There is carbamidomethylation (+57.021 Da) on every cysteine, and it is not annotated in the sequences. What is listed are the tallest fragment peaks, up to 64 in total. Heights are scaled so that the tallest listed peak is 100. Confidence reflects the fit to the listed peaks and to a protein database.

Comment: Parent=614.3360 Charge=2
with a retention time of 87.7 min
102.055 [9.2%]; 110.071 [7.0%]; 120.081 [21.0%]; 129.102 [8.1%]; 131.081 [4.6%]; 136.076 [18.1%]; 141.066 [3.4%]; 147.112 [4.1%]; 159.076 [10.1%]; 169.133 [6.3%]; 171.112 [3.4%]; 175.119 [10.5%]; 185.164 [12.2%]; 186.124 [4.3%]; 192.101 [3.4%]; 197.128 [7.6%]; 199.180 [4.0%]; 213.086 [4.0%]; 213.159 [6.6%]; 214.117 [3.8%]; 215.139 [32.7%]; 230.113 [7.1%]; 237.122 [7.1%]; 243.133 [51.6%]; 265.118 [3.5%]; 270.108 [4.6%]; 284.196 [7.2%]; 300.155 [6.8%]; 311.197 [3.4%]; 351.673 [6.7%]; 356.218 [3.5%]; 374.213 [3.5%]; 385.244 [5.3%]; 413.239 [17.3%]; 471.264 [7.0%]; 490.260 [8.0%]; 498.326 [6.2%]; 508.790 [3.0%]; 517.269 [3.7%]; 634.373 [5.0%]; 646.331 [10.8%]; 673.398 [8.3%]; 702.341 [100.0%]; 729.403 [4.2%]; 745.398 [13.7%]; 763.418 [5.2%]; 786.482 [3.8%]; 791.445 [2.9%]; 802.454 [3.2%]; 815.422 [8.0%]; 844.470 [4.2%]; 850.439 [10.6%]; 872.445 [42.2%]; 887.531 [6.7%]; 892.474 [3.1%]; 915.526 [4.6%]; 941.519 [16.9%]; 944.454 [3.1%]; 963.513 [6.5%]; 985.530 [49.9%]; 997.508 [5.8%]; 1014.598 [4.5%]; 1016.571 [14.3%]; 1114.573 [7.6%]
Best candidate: IELGLPDESVR (near certain)
Precursor mass error: +5.5 ppm
Explained intensity: 55%
Bonds covered: 7 of 10
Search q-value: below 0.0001
Protein: AAA-family ATPase protein (pRL80012, Q1M9J4)
Position in protein: 243-253
Organism: Rhizobium johnstonii
Neutral mass: 1226.657 Da
Peak identities: 175.119 is y1 +R, 490.260 is y4 +ESV, 702.341 is y6 +PD, 351.673 is y6^2+, 815.422 is y7 +L, 872.445 is y8 +G, 985.530 is y9 +L, 1114.573 is y10 +E, 243.133 is b2 +IE, 356.218 is b3 +L, 413.239 is b4 +G, 215.139 is a2, 385.244 is a4, 171.112 is internal-LG, 213.086 is internal-PD, 284.196 is internal-LGL, 300.155 is internal-ELG, 102.055 is immonium E
Likely also present: SAAFSEFLAQR (2+), giving 159.076 is b2, 230.113 is b3, 374.213 is y3, 850.439 is y7, 997.508 is y8

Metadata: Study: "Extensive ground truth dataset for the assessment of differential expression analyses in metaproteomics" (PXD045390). Cleaved with trypsin. The peptide ions were fragmented by HCD; the mass spectrometer was Orbitrap Exploris 480.